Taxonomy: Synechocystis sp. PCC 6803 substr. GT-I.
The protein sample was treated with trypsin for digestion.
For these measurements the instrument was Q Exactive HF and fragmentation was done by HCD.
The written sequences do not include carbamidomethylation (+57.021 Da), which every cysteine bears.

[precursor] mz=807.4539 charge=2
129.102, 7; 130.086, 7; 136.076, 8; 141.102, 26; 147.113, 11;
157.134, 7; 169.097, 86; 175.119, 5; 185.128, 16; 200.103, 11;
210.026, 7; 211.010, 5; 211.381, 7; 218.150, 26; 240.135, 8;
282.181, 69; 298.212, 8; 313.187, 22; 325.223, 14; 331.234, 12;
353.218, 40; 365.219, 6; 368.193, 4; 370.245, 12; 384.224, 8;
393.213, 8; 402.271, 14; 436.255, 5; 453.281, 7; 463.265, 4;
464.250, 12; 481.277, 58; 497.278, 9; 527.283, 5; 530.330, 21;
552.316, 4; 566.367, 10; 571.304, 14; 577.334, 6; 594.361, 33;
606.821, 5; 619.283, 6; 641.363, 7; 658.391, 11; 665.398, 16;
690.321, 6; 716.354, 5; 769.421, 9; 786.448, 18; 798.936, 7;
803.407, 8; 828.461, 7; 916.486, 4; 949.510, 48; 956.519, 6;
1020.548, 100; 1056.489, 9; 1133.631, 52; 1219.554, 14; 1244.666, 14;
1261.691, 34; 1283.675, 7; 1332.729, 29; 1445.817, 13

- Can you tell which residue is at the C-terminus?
  Residue: lysine (K).

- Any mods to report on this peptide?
  No modifications to list.

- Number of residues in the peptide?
  Residues: 16.

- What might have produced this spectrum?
  PALAQIAYQQGAAIAK, high, 99%

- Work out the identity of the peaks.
  147.11 y1 | 218.15 y2 | 331.23 y3 | 402.27 y4 | 530.33 y6 | 658.39 y7 | 786.45 y8 | 949.51 y9 | 1020.55 y10 | 1133.63 y11 | 1261.69 y12 | 1332.73 y13 | 1445.82 y14 | 169.10 b2 | 282.18 b3 | 353.22 b4 | 481.28 b5 | 594.36 b6 | 665.40 b7 | 828.46 b8 | 956.52 b9 | 1283.68 b13 | 129.10 y1-H2O | 130.09 y1-NH3 | 641.36 y7-NH3 | 769.42 y8-NH3 | 1244.67 y12-NH3 | 463.27 b5-H2O | 464.25 b5-NH3 | 577.33 b6-NH3 | 141.10 a2 | 325.22 a4 | 453.28 a5 | 566.37 a6 | 798.94 p-NH3(2+) | 157.13 internal AL-CO | 185.13 internal AL | 200.10 internal AQ | 313.19 internal LAQ | 384.22 internal ALAQ | 136.08 immonium Y

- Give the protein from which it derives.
  NADH dehydrogenase (ndh, P74614), residues 364 to 379.